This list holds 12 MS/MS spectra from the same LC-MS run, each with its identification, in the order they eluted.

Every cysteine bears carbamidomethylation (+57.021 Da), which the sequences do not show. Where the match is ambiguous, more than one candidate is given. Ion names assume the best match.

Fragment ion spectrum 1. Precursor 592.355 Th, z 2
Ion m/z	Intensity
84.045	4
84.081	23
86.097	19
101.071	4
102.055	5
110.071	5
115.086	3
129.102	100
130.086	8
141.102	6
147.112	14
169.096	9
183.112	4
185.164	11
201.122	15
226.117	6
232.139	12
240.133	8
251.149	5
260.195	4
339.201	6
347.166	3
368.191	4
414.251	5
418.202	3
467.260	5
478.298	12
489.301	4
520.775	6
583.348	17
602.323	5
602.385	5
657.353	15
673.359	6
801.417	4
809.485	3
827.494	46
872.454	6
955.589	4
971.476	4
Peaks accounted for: Imm-E-H2O 84.045, Imm-K-NH3 84.081, Imm-L/I 86.097, Imm-Q 101.071, a(1) 102.055, y(1)-H2O 129.102, y(1)-NH3 130.086, y(1) 147.112, a(2) 201.122, y(2) 260.195, b(3)-H2O 339.201, y(7)++ 414.251, int. PQIQ 467.260, y(8)++ 478.298, y(4) 489.301, precursor-H2O++ 583.348, y(5) 602.385, y(7)-H2O 809.485, y(7) 827.494, y(8) 955.589
Assignment: EVKPQIQTLK (prob. 0.99)
Molecular formula: C53H94N14O16 | Precursor neutral mass: 1182.695 Da | Stretches of unproven order: E1-V2, P4-Q5, Q7-T8

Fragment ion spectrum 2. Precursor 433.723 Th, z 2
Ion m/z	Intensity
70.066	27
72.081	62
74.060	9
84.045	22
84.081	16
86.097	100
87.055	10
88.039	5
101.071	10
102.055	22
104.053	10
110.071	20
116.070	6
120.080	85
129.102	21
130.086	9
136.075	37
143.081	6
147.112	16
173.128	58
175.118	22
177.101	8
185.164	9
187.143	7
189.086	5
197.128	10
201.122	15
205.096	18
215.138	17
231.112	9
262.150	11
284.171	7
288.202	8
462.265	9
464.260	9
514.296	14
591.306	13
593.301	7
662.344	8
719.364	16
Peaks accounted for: Imm-E-H2O 84.045, Imm-L/I 86.097, Imm-E 102.055, Imm-F 120.080, y(1) 175.118, a(2) 177.101, b(2) 205.096, y(2) 262.150, y(4) 462.265, y(5) 591.306, y(6) 662.344, y(7) 719.364
Assignment: FGAESLSR (prob. 0.99)
Molecular formula: C37H59N11O13 | Precursor neutral mass: 865.431 Da | Stretches of unproven order: S5-L6

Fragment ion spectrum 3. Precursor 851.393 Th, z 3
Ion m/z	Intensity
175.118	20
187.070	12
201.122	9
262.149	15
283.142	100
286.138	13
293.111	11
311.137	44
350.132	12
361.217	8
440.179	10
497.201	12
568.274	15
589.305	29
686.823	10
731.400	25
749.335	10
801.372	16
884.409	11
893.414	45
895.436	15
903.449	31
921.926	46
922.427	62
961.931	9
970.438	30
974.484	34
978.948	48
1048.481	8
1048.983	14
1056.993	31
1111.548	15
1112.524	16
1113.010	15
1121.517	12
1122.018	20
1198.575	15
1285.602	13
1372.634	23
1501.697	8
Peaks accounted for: y(1) 175.118, int. EG 187.070, y(2) 262.149, a(2) 283.142, int. EGV 286.138, int. YE 293.111, b(2) 311.137, int. YEG 350.132, y(3) 361.217, b(3) 440.179, b(4) 497.201, y(13)++ 686.823, y(6) 731.400, y(15)++ 801.372, y(17)-H2O++ 884.409, y(17)++ 893.414, y(8) 903.449, y(18)++ 921.926, y(18)++ isotope 922.427, y(19)-NH3++ 970.438, y(9) 974.484, y(19)++ 978.948, y(21)-NH3++ 1048.481, y(21)-NH3++ isotope 1048.983, y(21)++ 1056.993, y(10) 1111.548, y(22)-NH3++ 1113.010, y(22)++ 1121.517, y(22)++ isotope 1122.018, y(11) 1198.575, y(12) 1285.602, y(13) 1372.634
Assignment: FYEGVNGPSTQSSSHAGDQELVSR (prob. 0.99)
Molecular formula: C107H162N32O41 | Precursor neutral mass: 2551.157 Da | Stretches of unproven order: F1-Y2, P8-S9, T10-Q11, G17-D18, Q19-L21

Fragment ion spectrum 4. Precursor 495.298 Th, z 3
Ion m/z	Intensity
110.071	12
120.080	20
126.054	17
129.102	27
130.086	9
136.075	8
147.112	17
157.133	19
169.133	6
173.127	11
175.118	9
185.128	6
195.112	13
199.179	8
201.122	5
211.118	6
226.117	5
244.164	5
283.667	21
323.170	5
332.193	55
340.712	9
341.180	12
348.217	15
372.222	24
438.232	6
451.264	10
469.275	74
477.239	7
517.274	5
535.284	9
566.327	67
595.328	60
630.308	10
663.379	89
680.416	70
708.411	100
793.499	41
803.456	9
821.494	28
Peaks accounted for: y(1)-H2O 129.102, y(1)-NH3 130.086, y(1) 147.112, int. PP 195.112, y(2)-NH3 201.122, b(2)-NH3 211.118, int. PGA 226.117, y(6)++ 283.667, int. PPGA 323.170, y(7)++ 332.193, y(4) 372.222, b(10)-NH3++ 451.264, y(5) 469.275, int. PPPPGA 517.274, y(6) 566.327, b(7) 595.328, y(7) 663.379, a(8) 680.416, b(8) 708.411, a(9) 793.499, b(9) 821.494
Assignment: ARPVGGGLLPPPPGAK (prob. 0.90)
Molecular formula: C68H114N20O17 | Precursor neutral mass: 1482.872 Da | Stretches of unproven order: A1-G7, P13-A15

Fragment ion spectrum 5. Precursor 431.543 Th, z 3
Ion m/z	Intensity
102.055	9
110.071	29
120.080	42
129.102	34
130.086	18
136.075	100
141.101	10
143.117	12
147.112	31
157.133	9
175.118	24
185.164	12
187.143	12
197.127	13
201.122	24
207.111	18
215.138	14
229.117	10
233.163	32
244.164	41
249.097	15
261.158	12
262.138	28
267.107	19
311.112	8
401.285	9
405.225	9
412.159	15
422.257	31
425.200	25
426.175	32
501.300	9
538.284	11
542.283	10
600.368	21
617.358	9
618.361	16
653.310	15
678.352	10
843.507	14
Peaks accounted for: a(1) 102.055, Imm-H 110.071, y(1)-H2O 129.102, y(1)-NH3 130.086, Imm-Y 136.075, y(1) 147.112, b(2)-H2O 249.097, y(2) 262.138, b(2) 267.107, b(3)-H2O 412.159, y(3) 425.200, y(4) 538.284, y(5) 653.310
Assignment: EHYPLDLYDK (prob. 0.99)
Molecular formula: C60H85N13O19 | Precursor neutral mass: 1291.607 Da | Stretches of unproven order: E1-H2, Y3-L5

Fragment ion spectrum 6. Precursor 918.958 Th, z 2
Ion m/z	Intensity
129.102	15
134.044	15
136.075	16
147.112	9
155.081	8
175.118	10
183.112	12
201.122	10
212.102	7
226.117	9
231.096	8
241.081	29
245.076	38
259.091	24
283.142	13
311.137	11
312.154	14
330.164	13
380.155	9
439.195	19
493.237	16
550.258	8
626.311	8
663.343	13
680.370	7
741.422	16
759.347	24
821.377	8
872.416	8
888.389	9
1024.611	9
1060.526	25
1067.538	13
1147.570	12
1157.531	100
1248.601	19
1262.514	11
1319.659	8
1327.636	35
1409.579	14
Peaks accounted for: b(2) 155.081, y(1) 175.118, b(3) 226.117, b(4) 283.142, b(5)-NH3 380.155, b(6)-NH3 493.237, b(7)-NH3 550.258, b(8)-NH3 663.343, b(8) 680.370, y(9) 872.416, y(12) 1157.531, y(14) 1327.636
Assignment: GPAGNIGLPGMTGPQGEAGR (prob. 0.90)
Molecular formula: C76H125N25O26S | Precursor neutral mass: 1835.901 Da | Stretches of unproven order: G1-P2, N5-I6, G7-L8, P9-M11, T12-G19

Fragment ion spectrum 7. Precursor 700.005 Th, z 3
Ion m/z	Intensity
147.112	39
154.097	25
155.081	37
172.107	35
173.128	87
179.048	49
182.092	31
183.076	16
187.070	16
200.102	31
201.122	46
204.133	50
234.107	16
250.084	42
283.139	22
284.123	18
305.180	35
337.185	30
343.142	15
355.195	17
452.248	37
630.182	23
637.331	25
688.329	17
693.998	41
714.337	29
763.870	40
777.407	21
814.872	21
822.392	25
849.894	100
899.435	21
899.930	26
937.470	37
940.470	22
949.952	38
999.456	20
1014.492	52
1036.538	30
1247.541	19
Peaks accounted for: y(1) 147.112, int. PG 155.081, a(2) 172.107, int. TV-CO 173.128, b(2)-H2O 182.092, b(2)-NH3 183.076, b(2) 200.102, int. TV 201.122, y(2) 204.133, b(3)-H2O 283.139, b(3)-NH3 284.123, y(3) 305.180, y(4) 452.248, precursor-H2O+++ 693.998, y(6) 714.337, y(14)++ 763.870, b(16)-H2O++ 814.872, y(16)++ 849.894, y(17)++ 899.435, y(17)++ isotope 899.930, y(18)++ 949.952, y(9) 999.456
Assignment: QATVGDVNTGRPGMFDFTGK (prob. 0.99)
Molecular formula: C90H140N26O30S | Precursor neutral mass: 2096.993 Da | Stretches of unproven order: Q1-A2, G5-D6, V7-R11, P12-M14, F15-D16

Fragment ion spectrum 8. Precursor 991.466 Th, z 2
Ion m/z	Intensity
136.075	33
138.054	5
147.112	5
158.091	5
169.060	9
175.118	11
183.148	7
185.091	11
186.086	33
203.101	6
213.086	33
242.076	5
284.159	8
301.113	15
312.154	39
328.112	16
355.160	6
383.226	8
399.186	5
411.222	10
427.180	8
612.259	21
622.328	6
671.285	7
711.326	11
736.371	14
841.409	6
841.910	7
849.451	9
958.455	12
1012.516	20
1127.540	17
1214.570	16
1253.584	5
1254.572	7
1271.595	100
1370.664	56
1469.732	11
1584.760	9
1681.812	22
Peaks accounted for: Imm-Y 136.075, a(2) 158.091, b(2)-NH3 169.060, y(1) 175.118, int. DP-CO 185.091, b(2) 186.086, int. DP 213.086, b(3) 301.113, int. PDV 312.154, int. DPD 328.112, int. PDVV 411.222, int. DPDV 427.180, b(6) 612.259, y(5) 622.328, b(7) 711.326, y(6) 736.371, y(15)++ 841.409, y(15)++ isotope 841.910, y(7) 849.451, y(8) 1012.516, y(9) 1127.540, y(10) 1214.570, y(11)-H2O 1253.584, y(11)-NH3 1254.572, y(11) 1271.595, y(12) 1370.664, y(13) 1469.732, y(14) 1584.760, y(15) 1681.812
Assignment: NADPDVVGSDYINANYVR (prob. 0.99)
Molecular formula: C85H128N24O31 | Precursor neutral mass: 1980.917 Da | Stretches of unproven order: N1-A2, A14-V17

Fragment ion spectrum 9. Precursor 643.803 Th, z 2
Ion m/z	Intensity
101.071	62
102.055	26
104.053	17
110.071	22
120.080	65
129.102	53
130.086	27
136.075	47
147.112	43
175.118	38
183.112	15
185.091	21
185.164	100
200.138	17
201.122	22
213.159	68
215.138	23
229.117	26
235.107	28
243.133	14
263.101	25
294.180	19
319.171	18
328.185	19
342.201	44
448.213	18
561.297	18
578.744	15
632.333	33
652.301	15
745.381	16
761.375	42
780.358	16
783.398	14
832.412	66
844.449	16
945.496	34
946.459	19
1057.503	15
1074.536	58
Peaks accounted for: Imm-Q 101.071, Imm-F 120.080, y(1)-H2O 129.102, y(1)-NH3 130.086, Imm-Y 136.075, y(1) 147.112, a(2) 185.091, y(2) 294.180, y(7) 783.398, y(8) 946.459, y(9)-NH3 1057.503
Assignment: DPQYADGFVFK (prob. 0.99)
Molecular formula: C61H83N13O18 | Precursor neutral mass: 1285.591 Da | Stretches of unproven order: D1-Q3, A5-V9
Another precursor seems to contribute: LVELAEALESGR, 2+, precursor 643.85. Ions: y(1) 175.118, b(2) 213.159, y(3) 319.171, b(3) 342.201, y(4) 448.213, y(5) 561.297, y(6) 632.333, y(7) 761.375, y(8) 832.412, y(9) 945.496, y(10) 1074.536

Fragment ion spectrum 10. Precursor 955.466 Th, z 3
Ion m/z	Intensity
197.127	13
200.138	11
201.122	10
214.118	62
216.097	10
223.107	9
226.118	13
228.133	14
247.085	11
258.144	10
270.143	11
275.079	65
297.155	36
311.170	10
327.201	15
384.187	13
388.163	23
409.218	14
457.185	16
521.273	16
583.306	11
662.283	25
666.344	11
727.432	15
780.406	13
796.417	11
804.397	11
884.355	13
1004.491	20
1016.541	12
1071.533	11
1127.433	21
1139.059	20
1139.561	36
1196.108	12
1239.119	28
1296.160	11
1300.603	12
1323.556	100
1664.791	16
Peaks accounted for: int. IGG 228.133, a(2) 247.085, int. SIG 258.144, b(2) 275.079, b(3) 388.163, int. ASIH 409.218, b(4)-H2O 457.185, y(5) 521.273, y(9) 1071.533, y(21)++ 1139.059, y(21)++ isotope 1139.561, y(23)++ 1239.119, y(11) 1300.603, y(14) 1664.791
Assignment: NCISIGGNLASIHNINDHNWISGMVK (prob. 0.90)
Molecular formula: C122H194N38O38S2 | Precursor neutral mass: 2863.376 Da | Stretches of unproven order: N1-C2, S4-I5, G6-I12, H13-I15, N16-D17, H18-I21, S22-K26

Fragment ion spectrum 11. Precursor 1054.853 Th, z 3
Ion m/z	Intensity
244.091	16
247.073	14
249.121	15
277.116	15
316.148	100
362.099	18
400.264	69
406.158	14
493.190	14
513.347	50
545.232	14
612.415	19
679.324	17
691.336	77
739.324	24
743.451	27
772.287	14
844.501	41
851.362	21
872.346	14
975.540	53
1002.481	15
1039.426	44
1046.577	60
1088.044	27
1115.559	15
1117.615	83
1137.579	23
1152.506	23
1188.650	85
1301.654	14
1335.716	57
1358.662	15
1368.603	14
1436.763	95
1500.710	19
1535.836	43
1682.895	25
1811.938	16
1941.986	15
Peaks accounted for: int. DM 247.073, int. TF 249.121, int. FE 277.116, b(3) 316.148, int. DMD 362.099, y(3) 400.264, int. FEE 406.158, int. SFEE 493.190, y(4) 513.347, y(5) 612.415, y(6) 743.451, b(8)-H2O 772.287, y(7) 844.501, b(9)-NH3 872.346, y(8) 975.540, y(9) 1046.577, y(19)++ 1088.044, y(10) 1117.615, y(20)++ 1137.579, y(11) 1188.650, y(12) 1335.716, y(25)++ 1358.662, y(13) 1436.763, y(14) 1535.836, y(15) 1682.895, y(16) 1811.938
Assignment: SLDMDGNGVVSFEEFVTFAAAMTMVLPRK (prob. 0.99)
Molecular formula: C140H220N34O43S3 | Precursor neutral mass: 3161.537 Da | Stretches of unproven order: S1-D3, D5-V9, S11-E13, P27-K29

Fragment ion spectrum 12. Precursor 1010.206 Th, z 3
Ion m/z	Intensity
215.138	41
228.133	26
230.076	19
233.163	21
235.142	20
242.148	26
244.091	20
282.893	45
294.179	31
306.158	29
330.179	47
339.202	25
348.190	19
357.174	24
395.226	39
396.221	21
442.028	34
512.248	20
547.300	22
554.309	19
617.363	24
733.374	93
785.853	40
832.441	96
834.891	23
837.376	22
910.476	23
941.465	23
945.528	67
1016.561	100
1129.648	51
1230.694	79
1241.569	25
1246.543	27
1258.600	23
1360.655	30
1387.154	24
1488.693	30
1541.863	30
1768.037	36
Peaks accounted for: int. TL 215.138, int. LN 228.133, int. ND 230.076, int. QL 242.148, int. QD 244.091, y(2) 306.158, b(3)-H2O 330.179, b(3) 348.190, int. QDL 357.174, y(4) 547.300, b(6) 617.363, y(5) 733.374, y(6) 832.441, y(7) 945.528, y(8) 1016.561, y(9) 1129.648, y(10) 1230.694, y(13) 1541.863
Assignment: FSLVGIGGQDLNDGNPTLTLALVWQLMR (prob. 0.90)
Molecular formula: C136H218N36O40S | Precursor neutral mass: 3027.596 Da | Stretches of unproven order: F1-L3, V4-I6, G7-N15, P16-L18, Q25-L26, M27-R28

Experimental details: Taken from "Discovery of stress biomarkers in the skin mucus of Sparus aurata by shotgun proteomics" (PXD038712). Species: Sparus aurata. Experimental condition: material: skin mucus; treatment: hypoxia. Protease: trypsin. Source instrument: Q Exactive.